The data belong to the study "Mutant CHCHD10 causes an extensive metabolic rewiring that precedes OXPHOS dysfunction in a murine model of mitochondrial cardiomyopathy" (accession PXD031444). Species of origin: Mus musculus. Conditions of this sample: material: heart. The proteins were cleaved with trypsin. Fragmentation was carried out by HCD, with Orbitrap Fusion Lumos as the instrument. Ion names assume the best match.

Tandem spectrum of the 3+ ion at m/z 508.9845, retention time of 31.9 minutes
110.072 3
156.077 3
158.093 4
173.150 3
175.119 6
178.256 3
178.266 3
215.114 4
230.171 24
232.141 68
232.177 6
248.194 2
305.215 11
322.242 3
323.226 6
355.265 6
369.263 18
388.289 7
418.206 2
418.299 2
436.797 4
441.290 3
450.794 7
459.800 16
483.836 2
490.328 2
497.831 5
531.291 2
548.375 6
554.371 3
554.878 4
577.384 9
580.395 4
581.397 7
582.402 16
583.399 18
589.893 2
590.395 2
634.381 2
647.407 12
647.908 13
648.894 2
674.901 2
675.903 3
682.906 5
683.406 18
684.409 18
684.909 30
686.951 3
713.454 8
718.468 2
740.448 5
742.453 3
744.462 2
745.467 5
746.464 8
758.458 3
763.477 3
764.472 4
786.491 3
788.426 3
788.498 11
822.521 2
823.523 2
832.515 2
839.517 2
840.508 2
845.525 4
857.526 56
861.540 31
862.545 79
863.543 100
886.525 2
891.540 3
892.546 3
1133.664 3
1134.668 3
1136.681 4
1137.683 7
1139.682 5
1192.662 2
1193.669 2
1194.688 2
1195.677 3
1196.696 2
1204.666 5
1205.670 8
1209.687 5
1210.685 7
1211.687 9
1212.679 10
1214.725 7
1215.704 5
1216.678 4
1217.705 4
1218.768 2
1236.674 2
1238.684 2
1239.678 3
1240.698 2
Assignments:
175.12  y1
232.14  y2
418.21  y4
531.29  y5
788.43  y8
369.26  b1²⁺
441.29  b3²⁺
497.83  b4²⁺
554.37  b5²⁺
589.89  b6²⁺
647.41  b7²⁺
158.09  y1-NH3
215.11  y2-NH3
305.22  intact tag
590.40  b6²⁺+i
647.91  b7²⁺+i
Match: [TMTpro]-K[TMTpro]GSLLADGR [firm]
Modifications: a TMTpro tag on the N-terminus and a TMTpro tag on K1
Formula: C54[13C]14H119N15[15N]4O19
Calculated mass: 1523.9281 Da
Mass error: +2.4 ppm
Protein: Ceruloplasmin (Cp, Q61147)
Organism: Mus musculus
Precursor neutral mass: 1523.932 Da